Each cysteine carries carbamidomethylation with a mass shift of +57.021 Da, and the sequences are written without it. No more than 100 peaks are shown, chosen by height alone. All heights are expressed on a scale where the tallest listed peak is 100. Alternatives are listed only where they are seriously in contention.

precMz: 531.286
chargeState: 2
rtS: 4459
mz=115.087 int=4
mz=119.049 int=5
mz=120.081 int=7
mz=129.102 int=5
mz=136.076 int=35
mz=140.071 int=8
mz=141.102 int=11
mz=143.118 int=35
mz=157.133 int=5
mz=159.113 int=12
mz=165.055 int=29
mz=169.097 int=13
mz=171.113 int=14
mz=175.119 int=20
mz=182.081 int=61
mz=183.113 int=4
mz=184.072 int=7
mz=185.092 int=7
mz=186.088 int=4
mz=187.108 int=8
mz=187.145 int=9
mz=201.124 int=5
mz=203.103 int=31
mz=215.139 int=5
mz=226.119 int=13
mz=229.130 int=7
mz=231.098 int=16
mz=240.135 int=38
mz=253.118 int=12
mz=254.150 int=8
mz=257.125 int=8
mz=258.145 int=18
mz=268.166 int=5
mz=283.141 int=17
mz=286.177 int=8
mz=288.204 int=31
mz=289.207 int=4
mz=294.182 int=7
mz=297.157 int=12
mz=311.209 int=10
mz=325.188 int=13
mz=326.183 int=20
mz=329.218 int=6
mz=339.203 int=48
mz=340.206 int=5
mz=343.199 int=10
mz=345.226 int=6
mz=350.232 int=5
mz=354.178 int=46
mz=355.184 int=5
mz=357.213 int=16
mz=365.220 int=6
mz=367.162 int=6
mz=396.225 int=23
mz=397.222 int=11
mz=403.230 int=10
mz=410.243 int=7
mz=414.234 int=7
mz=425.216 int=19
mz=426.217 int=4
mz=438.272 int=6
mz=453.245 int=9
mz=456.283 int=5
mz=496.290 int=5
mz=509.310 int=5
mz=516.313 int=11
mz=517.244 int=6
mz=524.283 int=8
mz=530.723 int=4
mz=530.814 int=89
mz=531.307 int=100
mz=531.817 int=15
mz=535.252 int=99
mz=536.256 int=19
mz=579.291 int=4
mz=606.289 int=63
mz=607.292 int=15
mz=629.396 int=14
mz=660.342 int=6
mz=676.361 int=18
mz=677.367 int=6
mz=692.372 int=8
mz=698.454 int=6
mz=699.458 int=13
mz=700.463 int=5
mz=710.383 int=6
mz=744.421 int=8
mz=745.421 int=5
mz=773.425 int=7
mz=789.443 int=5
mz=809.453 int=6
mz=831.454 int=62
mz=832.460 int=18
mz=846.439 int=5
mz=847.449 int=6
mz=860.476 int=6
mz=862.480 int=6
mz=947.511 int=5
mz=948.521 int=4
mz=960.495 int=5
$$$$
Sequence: GISVVAPAGGAY
Confidence: 99%
Other contenders: none
Modified residues: none; Calculated monoisotopic mass: 1060.5553 Da; Cleavages seen: 8 of 11; Organism: Mycobacterium tuberculosis; Order taken from the database: G1-I2, P7-A8
Ion assignments: 535.252 y6, 606.289 y7, 182.081 y1, 339.203 b4-H2O, 354.178 int PAGGA, 240.135 b3-H2O, 143.118 a2, 136.076 immonium Y, 536.256 y6 isotope, 258.145 b3, 283.141 int PAGG, 357.213 b4, 607.292 y7 isotope, 171.113 b2, 226.119 int PAG, 253.118 y2, 297.157 int APAG, 257.125 int AGGA, 286.177 int SVV, 329.218 a4, 367.162 y4, 809.453 b10, 862.480 b11-H2O, 438.272 b5-H2O, 509.310 b6-H2O, 456.283 b5, 355.184 int PAGGA isotope, 268.166 int VAP, 340.206 b4-H2O isotope, 186.088 int AGG

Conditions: Sample origin: Mycobacterium tuberculosis H37Rv. Peptides were produced with trypsin as the protease. Mass spectrometer: Orbitrap Eclipse.